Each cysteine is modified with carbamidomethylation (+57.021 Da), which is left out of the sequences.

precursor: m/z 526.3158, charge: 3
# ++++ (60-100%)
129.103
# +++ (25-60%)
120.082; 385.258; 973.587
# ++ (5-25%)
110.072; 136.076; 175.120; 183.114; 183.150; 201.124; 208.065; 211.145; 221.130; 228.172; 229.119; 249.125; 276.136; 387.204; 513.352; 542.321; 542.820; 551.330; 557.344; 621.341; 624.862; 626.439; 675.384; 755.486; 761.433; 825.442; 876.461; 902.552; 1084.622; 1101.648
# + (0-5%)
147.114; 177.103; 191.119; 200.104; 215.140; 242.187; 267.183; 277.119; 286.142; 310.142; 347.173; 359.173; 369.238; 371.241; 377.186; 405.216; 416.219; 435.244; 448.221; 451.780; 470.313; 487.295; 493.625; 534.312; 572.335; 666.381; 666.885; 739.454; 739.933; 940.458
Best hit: VKTFQAFELKPLR, very strong
Modifications: none
Elemental formula: C75H121N19O18
Error: +7.5 ppm
Backbone bonds with an ion: 10 of 12
Protein match: Zinc finger C3H1 domain-containing protein (ZFC3H1, O60293)
Location: 293-305
Residues whose order the peaks leave open: V1-K2, P11-L12
Peaks accounted for: {"F immonium": 120.082, "y(1)": 175.120, "internal QA": 200.104, "b(2)-NH3": 211.145, "internal TF-CO": 221.130, "b(2)": 228.172, "internal LK": 242.187, "internal TF": 249.125, "internal FQ": 276.136, "internal FE": 277.119, "internal FQA": 347.173, "internal TFQ-H2O": 359.173, "y(6)-H2O++": 369.238, "internal TFQ": 377.186, "y(3)": 385.258, "internal TFQA": 448.221, "y(7)++": 451.780, "y(8)++": 487.295, "y(4)": 513.352, "y(9)-H2O++": 542.321, "y(9)-NH3++": 542.820, "y(9)++": 551.330, "y(10)++": 624.862, "y(5)": 626.439, "y(11)-H2O++": 666.381, "y(11)-H2O++ isotope": 666.885, "b(6)": 675.384, "y(6)": 755.486, "y(7)": 902.552, "y(8)": 973.587, "y(9)-NH3": 1084.622, "y(9)": 1101.648}

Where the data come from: Taxonomy: Homo sapiens. Note that fragmentation was by HCD.